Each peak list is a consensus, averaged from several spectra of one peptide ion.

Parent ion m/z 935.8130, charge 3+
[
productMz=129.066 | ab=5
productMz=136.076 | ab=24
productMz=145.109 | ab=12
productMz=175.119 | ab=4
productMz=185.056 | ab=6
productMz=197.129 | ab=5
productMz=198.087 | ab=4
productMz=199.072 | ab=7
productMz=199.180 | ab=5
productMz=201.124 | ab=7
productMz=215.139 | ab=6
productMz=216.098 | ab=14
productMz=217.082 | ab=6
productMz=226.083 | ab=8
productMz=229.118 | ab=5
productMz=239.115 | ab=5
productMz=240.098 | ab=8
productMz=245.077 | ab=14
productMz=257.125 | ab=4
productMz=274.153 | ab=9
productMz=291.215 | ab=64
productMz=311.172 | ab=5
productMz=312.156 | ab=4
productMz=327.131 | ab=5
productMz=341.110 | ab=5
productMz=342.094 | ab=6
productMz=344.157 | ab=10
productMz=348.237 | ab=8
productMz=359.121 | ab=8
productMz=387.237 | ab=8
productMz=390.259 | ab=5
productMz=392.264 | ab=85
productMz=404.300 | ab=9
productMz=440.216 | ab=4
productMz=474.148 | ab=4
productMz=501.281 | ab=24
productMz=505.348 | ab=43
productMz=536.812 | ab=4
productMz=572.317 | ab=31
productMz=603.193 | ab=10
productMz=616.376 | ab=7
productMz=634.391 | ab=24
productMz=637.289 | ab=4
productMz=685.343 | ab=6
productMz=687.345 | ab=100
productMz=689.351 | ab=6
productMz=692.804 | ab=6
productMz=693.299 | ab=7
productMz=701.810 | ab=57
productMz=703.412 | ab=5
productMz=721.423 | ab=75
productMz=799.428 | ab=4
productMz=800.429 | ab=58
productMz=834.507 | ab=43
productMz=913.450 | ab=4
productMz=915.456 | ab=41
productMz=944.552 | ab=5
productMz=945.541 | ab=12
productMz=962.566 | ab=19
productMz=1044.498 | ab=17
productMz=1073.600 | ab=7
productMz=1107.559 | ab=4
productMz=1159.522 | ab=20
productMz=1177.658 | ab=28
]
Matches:
1) (+144.10)-ELNADIDEDNELLSQQLSEITK(+144.10) [high]
Molecular formula: C113[13C]6H197N29[15N]2O46
Monoisotopic mass: 2804.4171 Da
Matched intensity: 79%
Bonds covered: 17 of 21
Stretches of unproven order: N10-L13, S14-Q15
Peak assignments:
145.109,tag ion
197.129,int. IT-H2O
198.087,int. SQ-H2O
199.072,int. SE-H2O
201.124,int. LS
215.139,int. IT
216.098,int. SQ
217.082,int. SE
229.118,int. DI
245.077,int. DE
257.125,int. QQ
274.153,b1
291.215,y1
341.110,int. EDN-H2O
344.157,int. SQQ
359.121,int. EDN
387.237,b2
392.264,y2
474.148,int. DEDN
501.281,b3
505.348,y3
536.812,y8-H2O^2
572.317,b4
616.376,y4-H2O
634.391,y4
687.345,b5
703.412,y5-H2O
721.423,y5
800.429,b6
834.507,y6
915.456,b7
944.552,y7-H2O
945.541,y7-NH3
962.566,y7
1044.498,b8
1073.600,y8-NH3
1159.522,b9
1177.658,y9

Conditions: The biological material was derived from Plasmodium falciparum. Dissociation method: HCD.